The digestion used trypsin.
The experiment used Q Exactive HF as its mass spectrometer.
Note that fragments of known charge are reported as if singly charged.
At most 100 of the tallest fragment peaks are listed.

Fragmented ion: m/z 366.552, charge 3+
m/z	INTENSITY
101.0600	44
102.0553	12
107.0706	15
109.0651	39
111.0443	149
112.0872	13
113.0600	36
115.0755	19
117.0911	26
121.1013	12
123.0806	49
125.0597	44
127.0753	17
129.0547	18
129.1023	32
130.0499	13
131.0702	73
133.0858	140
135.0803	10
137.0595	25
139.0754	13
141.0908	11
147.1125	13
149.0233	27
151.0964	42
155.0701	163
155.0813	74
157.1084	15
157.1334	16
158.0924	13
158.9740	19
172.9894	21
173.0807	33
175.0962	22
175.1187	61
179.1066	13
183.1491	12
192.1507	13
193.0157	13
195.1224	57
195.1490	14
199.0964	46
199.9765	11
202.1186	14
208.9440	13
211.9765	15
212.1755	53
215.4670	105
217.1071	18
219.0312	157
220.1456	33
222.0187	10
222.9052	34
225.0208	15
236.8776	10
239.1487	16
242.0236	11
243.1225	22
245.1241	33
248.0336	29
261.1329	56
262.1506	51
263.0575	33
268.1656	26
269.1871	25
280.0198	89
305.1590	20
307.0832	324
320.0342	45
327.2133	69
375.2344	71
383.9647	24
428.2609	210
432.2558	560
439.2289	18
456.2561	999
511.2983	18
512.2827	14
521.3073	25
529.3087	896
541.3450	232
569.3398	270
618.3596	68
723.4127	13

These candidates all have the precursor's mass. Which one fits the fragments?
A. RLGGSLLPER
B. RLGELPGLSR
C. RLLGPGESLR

RLGELPGLSR (B). A count of matched b and y ions gives 2 for A, 9 for B and 3 for C.

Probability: 99%
Ions assigned: 102.0553 (imm. E), 112.0872 (imm. R-NH3), 155.0813 (int(PG)), 157.1084 (y(1)-H2O), 158.0924 (y(1)-NH3), 175.1187 (y(1)), 245.1241 (y(2)-NH3), 262.1506 (y(2)), 268.1656 (int(LPG)), 327.2133 (b(3)), 375.2344 (y(3)), 428.2609 (a(4)), 432.2558 (y(4)), 439.2289 (b(4)-NH3), 456.2561 (b(4)), 511.2983 (y(5)-H2O), 512.2827 (y(5)-NH3), 529.3087 (y(5)), 541.3450 (a(5)), 569.3398 (b(5)), 723.4127 (b(7))